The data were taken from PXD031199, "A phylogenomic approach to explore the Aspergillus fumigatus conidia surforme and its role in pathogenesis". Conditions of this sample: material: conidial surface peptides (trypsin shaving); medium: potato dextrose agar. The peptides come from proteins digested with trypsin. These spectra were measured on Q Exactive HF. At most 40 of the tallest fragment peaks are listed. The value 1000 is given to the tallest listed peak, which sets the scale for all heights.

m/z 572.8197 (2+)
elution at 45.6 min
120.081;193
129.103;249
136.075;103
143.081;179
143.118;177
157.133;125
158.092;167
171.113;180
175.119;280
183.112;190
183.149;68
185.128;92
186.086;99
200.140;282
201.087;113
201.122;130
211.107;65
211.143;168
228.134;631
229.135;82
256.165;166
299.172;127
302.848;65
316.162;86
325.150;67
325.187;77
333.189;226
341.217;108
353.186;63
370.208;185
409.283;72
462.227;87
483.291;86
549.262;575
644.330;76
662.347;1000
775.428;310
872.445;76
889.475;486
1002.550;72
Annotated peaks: 175.119 y1 | 333.189 y3 | 462.227 y4 | 549.262 y5 | 662.347 y6 | 775.428 y7 | 889.475 y8 | 1002.550 y9 | 143.081 b2 | 256.165 b3 | 370.208 b4 | 483.291 b5 | 158.092 y1-NH3 | 316.162 y3-NH3 | 644.330 y6-H2O | 872.445 y8-NH3 | 157.133 AI-CO internal | 183.112 IS-H2O internal | 185.128 AI internal | 200.140 IN-CO internal | 201.122 IS internal | 228.134 IN internal | 299.172 AIN internal | 341.217 INI internal
Possible sequences: {"AAINIISESAR": 0.99}
Modified residues: none | Formula: C48H85N15O17 | Precursor error: +0.1 ppm | Bond coverage: 8 of 10 | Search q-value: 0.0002 | Observed mass: 1143.625 Da | Stretches of unproven order: S9-A10